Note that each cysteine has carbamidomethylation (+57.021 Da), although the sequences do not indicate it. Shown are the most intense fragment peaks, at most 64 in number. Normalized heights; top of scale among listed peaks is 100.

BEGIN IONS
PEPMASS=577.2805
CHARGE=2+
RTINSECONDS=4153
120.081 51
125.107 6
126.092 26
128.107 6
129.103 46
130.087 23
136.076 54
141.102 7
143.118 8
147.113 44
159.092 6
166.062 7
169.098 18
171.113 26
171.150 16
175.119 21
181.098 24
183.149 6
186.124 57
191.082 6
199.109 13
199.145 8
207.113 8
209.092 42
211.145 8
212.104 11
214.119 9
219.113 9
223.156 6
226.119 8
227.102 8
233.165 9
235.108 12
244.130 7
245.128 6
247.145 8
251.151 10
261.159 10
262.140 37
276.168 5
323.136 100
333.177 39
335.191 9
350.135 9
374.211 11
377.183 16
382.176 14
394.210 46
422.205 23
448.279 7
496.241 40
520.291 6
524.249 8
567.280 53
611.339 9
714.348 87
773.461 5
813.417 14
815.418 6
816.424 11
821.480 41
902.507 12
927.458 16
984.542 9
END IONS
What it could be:
* EPNVFAYADK | 99%
Molecular formula: C53H76N12O17
Calculated monoisotopic mass: 1152.5451 Da
Precursor mass error: +1.1 ppm
Explained intensity: 65%
Cleavages seen: 8 of 9
Precursor neutral mass: 1152.546 Da
Peak identities: 147.113 = y1, 262.140 = y2, 333.177 = y3, 496.241 = y4, 567.280 = y5, 714.348 = y6, 813.417 = y7, 927.458 = y8, 227.102 = b2, 129.103 = y1-H2O, 130.087 = y1-NH3, 244.130 = y2-H2O, 209.092 = b2-H2O, 323.136 = b3-H2O, 422.205 = b4-H2O, 199.109 = a2, 186.124 = internal NV-CO, 207.113 = internal AY-CO, 212.104 = internal PN, 214.119 = internal NV, 219.113 = internal FA, 235.108 = internal AY, 247.145 = internal VF, 350.135 = internal YAD, 382.176 = internal FAY, 120.081 = immonium F, 136.076 = immonium Y

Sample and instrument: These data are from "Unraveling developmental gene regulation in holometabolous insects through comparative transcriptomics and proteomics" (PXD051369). The sample derives from Bombyx mori. Developmental time course of the silkworm Bombyx mori covering egg, larval, pupal and adult stages, profiled by paired proteomics and 3' RNA-seq from the same whole-animal samples. Five pooled replicates per timepoint were measured by label-free single-shot proteomics to characterise stage-specific protein dynamics and compare them with transcripts and with Drosophila melanogaster. Conditions of this sample: material: whole animal; time: pupa, day 3 post-pupation; stage: pupa. Protein digestion was performed with trypsin. Run on Orbitrap Exploris 480, fragmented with HCD.